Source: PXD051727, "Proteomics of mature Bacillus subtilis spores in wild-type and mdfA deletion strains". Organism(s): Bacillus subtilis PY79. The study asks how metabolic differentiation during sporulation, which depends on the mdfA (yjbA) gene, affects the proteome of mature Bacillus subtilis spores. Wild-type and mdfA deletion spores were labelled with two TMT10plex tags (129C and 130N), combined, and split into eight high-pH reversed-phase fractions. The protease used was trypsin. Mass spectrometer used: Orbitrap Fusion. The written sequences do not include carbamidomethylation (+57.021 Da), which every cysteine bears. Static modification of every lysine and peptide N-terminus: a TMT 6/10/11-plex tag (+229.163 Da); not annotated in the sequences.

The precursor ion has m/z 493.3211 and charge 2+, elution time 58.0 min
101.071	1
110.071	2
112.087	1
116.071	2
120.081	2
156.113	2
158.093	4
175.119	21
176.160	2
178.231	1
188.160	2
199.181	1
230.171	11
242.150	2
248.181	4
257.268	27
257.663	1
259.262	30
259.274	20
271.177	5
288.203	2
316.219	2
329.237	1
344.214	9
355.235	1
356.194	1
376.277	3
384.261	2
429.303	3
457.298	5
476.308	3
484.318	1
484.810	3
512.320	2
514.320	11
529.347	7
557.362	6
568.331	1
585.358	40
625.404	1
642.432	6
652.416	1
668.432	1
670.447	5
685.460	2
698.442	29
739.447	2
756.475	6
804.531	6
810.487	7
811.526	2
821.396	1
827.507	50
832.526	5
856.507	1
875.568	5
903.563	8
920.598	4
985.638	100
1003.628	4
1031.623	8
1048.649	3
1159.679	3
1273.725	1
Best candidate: NIGALLR [99%]
PTMs: only the fixed ones
Elemental formula: C41[13C]4H81N12[15N]O11
Theoretical neutral mass: 984.6283 Da
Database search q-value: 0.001
Measured neutral mass: 984.628 Da
Specificity: one end was not made by the enzyme
Order not shown by the fragments: none
Fragment matches:
112.09,imm(R-NH3)
158.09,y1-NH3
175.12,y1
230.17,cleaved tag
242.15,internal-IGA
271.18,y2-NH3
288.20,y2
316.22,a1
344.21,b1
355.24,internal-IGAL
384.26,y3-NH3
429.30,a2
457.30,b2
484.32,p-H2O++
484.81,p-NH3++
512.32,y5-NH3
514.32,b3
529.35,y5
557.36,a4
568.33,b4-NH3
585.36,b4
625.40,y6-NH3
642.43,y6
670.45,a5
698.44,b5
811.53,b6
985.64,p